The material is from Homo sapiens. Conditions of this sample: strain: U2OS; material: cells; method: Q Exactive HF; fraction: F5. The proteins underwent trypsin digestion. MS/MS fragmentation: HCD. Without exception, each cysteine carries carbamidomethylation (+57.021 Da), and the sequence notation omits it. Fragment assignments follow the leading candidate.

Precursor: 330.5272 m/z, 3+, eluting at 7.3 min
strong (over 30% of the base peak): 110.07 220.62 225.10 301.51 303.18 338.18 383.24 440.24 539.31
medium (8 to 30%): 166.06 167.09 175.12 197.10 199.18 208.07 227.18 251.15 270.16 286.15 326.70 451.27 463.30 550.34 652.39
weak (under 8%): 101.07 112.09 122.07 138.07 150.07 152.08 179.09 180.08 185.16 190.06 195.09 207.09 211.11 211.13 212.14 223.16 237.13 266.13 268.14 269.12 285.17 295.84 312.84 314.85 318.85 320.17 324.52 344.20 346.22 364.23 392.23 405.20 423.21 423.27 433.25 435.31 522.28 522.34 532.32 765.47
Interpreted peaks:
175.12 y1 +R
303.18 y2 +Q
440.24 y3 +H
220.62 y3++
539.31 y4 +V
270.16 y4++
652.39 y5 +I
326.70 y5++
765.47 y6 +L
383.24 y6++
301.51 y7+++ +H
225.10 b2 +SH
338.18 b3 +L
451.27 b4 +I
550.34 b5 +V
344.20 b6++ +H
285.17 y2-H2O
286.15 y2-NH3
423.21 y3-NH3
522.28 y4-NH3
207.09 b2-H2O
320.17 b3-H2O
433.25 b4-H2O
532.32 b5-H2O
197.10 a2
423.27 a4
522.34 a5
324.52 precursor-H2O+++
199.18 int(LI-CO)
223.16 int(HL-CO)
227.18 int(LI)
237.13 int(VH)
251.15 int(HL)
266.13 int(HQ)
364.23 int(HLI)
463.30 int(HLIV)
101.07 Q immonium
110.07 H immonium
112.09 R-NH3 immonium
ID: SHLIVHQR [0.75]; or SHLLVHQR [0.20]
These differ only by I and L, which have the same mass.
Observed mass: 988.560 Da